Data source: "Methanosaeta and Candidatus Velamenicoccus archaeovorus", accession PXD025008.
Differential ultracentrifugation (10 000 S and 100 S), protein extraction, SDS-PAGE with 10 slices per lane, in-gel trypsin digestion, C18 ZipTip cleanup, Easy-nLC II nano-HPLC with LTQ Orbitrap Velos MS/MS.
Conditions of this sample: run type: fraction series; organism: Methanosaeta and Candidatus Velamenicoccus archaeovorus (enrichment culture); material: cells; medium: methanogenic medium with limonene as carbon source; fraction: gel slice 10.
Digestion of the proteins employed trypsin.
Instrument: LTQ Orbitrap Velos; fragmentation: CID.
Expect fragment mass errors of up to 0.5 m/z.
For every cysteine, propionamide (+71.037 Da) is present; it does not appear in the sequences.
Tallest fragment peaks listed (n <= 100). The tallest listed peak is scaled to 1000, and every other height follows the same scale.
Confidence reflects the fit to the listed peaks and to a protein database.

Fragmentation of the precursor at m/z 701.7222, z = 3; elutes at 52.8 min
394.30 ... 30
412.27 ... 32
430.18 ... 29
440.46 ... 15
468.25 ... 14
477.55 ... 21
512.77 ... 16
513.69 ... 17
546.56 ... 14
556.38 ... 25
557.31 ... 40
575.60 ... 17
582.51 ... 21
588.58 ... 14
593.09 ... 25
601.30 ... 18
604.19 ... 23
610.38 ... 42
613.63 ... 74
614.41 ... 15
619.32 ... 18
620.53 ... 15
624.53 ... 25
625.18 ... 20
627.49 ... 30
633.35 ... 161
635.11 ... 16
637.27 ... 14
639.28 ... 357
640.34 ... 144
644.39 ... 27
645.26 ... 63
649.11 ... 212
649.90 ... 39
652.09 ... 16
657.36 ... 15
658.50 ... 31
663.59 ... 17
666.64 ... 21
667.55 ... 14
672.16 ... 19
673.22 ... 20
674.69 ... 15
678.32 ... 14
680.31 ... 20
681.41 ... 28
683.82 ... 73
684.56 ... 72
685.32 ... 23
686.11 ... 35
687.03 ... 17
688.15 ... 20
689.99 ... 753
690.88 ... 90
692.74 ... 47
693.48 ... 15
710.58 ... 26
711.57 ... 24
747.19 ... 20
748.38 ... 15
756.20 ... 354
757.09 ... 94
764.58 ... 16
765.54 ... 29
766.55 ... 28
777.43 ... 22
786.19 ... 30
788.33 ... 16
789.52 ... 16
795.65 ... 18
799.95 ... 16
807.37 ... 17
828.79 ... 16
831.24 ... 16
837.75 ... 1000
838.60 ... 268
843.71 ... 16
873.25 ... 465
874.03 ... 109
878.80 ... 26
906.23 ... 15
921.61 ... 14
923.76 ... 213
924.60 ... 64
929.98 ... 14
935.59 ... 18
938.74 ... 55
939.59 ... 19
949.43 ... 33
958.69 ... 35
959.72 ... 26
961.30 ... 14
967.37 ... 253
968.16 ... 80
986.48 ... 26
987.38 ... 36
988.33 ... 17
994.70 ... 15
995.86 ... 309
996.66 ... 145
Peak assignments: 837.75 [y(15)(2+)] | 873.25 [y(16)(2+)] | 756.20 [y(14)(2+)] | 995.86 [y(19)(2+)] | 967.37 [y(18)(2+)] | 923.76 [y(17)(2+)] | 649.11 [y(12)(2+)] | 430.18 [b(5)] | 710.58 [y(6)] | 556.38 [y(10)(2+)]
First choice: IGSTAYDVANSASRPVLILR, 99%
Modified residues: none
Mass error: -1.7 ppm
Explained intensity: 41%
Backbone bonds with an ion: 9 of 19
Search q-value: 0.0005
Measured neutral mass: 2102.145 Da
Order not fixed by the main ion series: D7-V8, A9-N10, S11-R14, P15-R20